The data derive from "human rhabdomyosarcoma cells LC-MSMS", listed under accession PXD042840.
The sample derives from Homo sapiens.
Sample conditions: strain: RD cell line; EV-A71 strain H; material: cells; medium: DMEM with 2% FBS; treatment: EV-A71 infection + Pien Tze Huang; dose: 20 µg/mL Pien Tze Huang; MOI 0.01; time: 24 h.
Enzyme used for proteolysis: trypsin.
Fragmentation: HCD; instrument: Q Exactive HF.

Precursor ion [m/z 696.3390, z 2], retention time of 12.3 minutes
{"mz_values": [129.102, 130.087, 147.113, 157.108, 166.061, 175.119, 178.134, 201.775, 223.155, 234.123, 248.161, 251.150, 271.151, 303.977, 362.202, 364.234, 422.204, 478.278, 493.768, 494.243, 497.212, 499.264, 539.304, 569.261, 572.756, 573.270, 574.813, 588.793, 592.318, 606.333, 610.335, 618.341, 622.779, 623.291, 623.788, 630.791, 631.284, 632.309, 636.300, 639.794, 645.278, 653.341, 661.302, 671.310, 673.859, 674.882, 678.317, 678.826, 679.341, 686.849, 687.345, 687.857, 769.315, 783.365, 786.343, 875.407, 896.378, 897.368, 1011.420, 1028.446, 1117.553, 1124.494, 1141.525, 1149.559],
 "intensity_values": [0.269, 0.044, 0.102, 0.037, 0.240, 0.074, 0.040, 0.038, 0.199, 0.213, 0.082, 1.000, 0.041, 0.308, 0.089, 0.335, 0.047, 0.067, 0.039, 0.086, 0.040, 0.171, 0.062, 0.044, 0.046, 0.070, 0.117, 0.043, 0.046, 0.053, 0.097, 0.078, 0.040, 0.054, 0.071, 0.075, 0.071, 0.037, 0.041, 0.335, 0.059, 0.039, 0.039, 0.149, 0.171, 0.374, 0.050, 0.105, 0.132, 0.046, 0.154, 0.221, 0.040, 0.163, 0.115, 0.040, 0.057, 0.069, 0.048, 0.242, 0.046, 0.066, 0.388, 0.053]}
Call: LHLNQN(deam)GDHNTK (99%)
Molecular formula: C57H90N20O21 | Theoretical neutral mass: 1390.6589 Da | Mass error: +3.2 ppm | Intensity explained: 55% | Bond coverage: 10 of 11 | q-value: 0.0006 | Protein match: COMM domain-containing protein 2 (COMMD2, Q86X83) | Position in protein: 152-163 | Observed mass: 1390.663 Da | Order taken from the database: G7-D8
Labelled peaks:
| m/z | ion |
|---|---|
| 129.102 | y1-H2O |
| 130.087 | y1-NH3 |
| 147.113 | y1 |
| 223.155 | a2 |
| 248.161 | y2 |
| 251.150 | b2 |
| 362.202 | y3 |
| 364.234 | b3 |
| 478.278 | b4 |
| 499.264 | y4 |
| 572.756 | b10^2 |
| 606.333 | b5 |
| 623.291 | b11^2 |
| 623.788 | b11^2 13C |
| 630.791 | y11-H2O^2 |
| 631.284 | y11-NH3^2 |
| 639.794 | y11^2 |
| 671.310 | y6 |
| 769.315 | y7-NH3 |
| 786.343 | y7 |
| 875.407 | b8-H2O |
| 896.378 | y8-H2O |
| 897.368 | y8-NH3 |
| 1011.420 | y9-NH3 |
| 1028.446 | y9 |
| 1124.494 | y10-NH3 |
| 1141.525 | y10 |